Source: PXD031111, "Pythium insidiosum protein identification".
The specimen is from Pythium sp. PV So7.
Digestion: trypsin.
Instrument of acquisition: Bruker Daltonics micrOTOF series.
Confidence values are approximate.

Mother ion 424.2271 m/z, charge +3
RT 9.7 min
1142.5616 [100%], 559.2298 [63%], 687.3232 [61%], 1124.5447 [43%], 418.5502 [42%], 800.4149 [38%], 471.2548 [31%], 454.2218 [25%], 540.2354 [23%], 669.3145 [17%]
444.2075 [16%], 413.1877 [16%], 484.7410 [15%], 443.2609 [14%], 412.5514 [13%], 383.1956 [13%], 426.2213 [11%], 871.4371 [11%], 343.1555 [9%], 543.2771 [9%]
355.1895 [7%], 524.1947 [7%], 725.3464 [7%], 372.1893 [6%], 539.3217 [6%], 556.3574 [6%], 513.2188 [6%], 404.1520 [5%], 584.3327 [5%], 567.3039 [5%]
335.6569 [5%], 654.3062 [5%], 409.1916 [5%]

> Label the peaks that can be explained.
444.2075	y3 +C[Carbamidomethyl]HK
559.2298	y4 +D
687.3232	y5 +K
800.4149	y6 +I
871.4371	y7 +A
543.2771	y9(2+) +DV
1142.5616	y10 +G
471.2548	b5
584.3327	b6 +I
1124.5447	b10
669.3145	y5-H2O
335.6569	y5-NH3(2+)
383.1956	b4-NH3
454.2218	b5-NH3
567.3039	b6-NH3
443.2609	a5
418.5502	parent-NH3(3+)

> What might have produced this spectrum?
KGDVAIKDC[Carbamidomethyl]HK [secure]

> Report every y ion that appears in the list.
y3, y4, y5, y6, y7, y9 and y10.

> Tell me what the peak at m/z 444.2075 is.
The signal at m/z 444.2075 is annotated y3: the last 3 residues (CHK), charge 1+.

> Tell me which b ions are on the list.
b5, b6 and b10.

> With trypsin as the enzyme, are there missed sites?
Yes, 2; the enzyme did not cut after K1 and K7.